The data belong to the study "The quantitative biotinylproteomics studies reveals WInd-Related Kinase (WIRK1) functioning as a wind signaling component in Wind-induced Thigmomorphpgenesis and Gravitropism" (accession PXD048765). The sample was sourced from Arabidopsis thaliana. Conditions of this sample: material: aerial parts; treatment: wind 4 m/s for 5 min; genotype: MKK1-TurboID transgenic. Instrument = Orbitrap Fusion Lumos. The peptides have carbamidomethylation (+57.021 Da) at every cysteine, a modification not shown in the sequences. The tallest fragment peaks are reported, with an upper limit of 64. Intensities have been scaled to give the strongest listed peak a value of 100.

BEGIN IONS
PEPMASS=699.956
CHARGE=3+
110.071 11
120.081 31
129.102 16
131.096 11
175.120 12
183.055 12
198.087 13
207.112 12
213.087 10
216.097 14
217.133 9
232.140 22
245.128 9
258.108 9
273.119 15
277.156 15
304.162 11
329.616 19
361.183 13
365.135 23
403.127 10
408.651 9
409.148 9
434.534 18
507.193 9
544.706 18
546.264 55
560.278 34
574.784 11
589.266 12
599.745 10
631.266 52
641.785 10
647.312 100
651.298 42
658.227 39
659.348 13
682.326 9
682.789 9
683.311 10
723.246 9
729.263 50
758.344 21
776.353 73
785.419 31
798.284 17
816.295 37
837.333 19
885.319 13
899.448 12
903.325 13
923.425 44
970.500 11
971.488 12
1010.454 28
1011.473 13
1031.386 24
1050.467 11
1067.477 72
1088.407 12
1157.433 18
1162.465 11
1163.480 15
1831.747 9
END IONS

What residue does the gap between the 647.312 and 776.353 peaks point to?
The step is 129.041; glutamate (E) has residue mass 129.043 and matches it.

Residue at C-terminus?
Arginine (R)

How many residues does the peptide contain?
A total of 20 residues.

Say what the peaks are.
y_1+ +R (175.12), y_2+ +G (232.14), y_3+ +E (361.18), y_5+ +GQ (546.26), y_6+ +T (647.31), y_7+ +E (776.35), y_8+ +F (923.43), y_9+ +S (1010.45), y_10+ +G (1067.48), y_12++ +SQ (641.79), b_6+ (658.23), b_6++ (329.62), b_7+ +A (729.26), b_7++ (365.14), b_8+ +S (816.30), b_8++ (408.65), b_9+ +S (903.33), b_10+ +Q (1031.39), b_11+ +G (1088.41), b_11++ (544.71), y_7-H2O+ (758.34), y_11-H2O++ (589.27), b_8-H2O+ (798.28), b_9-H2O+ (885.32), b_10-H2O++ (507.19), b_12-H2O+ (1157.43), internal SQ-H2O (198.09), internal SQ (216.10), internal QE (258.11), internal SQG (273.12), H immonium (110.07), F immonium (120.08), b_8++ M+1 (409.15), y_9+ M+1 (1011.47)

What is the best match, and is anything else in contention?
HGNSM(+15.99)DASSQGSFETGQEGR (prob. 0.99)

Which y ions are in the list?
y1, y2, y3, y5, y6, y7, y8, y9, y10 and y12.

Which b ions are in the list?
b6, b7, b8, b9, b10 and b11.